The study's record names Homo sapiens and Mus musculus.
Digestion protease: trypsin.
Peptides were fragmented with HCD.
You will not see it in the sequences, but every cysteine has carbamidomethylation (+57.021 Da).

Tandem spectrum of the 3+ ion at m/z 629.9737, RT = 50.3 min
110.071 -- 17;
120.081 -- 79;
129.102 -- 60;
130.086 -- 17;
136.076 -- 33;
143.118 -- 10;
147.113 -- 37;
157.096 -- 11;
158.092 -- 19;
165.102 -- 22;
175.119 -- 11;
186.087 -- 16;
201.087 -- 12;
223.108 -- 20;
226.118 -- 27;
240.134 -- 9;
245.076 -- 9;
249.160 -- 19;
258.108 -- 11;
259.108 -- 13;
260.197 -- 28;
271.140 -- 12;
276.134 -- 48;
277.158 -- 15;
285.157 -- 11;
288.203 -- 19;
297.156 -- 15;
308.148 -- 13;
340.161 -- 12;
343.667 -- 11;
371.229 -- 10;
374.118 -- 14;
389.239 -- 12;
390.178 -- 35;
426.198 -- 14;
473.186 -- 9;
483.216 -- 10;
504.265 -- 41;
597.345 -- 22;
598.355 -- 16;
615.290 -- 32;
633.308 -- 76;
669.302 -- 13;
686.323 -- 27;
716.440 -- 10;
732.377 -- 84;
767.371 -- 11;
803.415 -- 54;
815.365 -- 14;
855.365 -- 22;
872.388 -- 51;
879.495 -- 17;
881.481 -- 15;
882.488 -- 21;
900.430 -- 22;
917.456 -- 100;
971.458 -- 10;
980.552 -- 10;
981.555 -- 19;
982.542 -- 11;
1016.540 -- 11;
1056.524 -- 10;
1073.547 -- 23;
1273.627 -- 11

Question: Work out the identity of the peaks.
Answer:
* 147.113 = y1 +K
* 260.197 = y2 +I
* 389.239 = y3 +E
* 504.265 = y4 +D
* 633.308 = y5 +E
* 732.377 = y6 +V
* 803.415 = y7 +A
* 917.456 = y8 +N
* 1073.547 = y10 +GV
* 1273.627 = y12 +AE
* 276.134 = b2 +FQ
* 390.178 = b3 +N
* 615.290 = b5 +PQ
* 686.323 = b6 +A
* 815.365 = b7 +E
* 872.388 = b8 +G
* 971.458 = b9 +V
* 129.102 = y1-H2O
* 130.086 = y1-NH3
* 371.229 = y3-H2O
* 900.430 = y8-NH3
* 1056.524 = y10-NH3
* 259.108 = b2-NH3
* 669.302 = b6-NH3
* 855.365 = b8-NH3
* 157.096 = int GV
* 158.092 = int NA-CO
* 186.087 = int NA
* 201.087 = int AE
* 226.118 = int PQ
* 245.076 = int ED
* 258.108 = int AEG
* 271.140 = int GVN
* 285.157 = int VNA
* 297.156 = int PQA
* 340.161 = int QNP
* 374.118 = int EDE
* 426.198 = int PQAE
* 473.186 = int VEDE
* 483.216 = int PQAEG
* 120.081 = Imm-F

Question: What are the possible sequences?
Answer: FQNPQAEGVNAVEDEIK
Est. probability: 99%
Next best: -

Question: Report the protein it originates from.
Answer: AP2-associated protein kinase 1 (Aak1, Q3UHJ0, Mus musculus), residues 202 to 218.

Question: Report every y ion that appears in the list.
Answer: y1, y2, y3, y4, y5, y6, y7, y8, y10 and y12.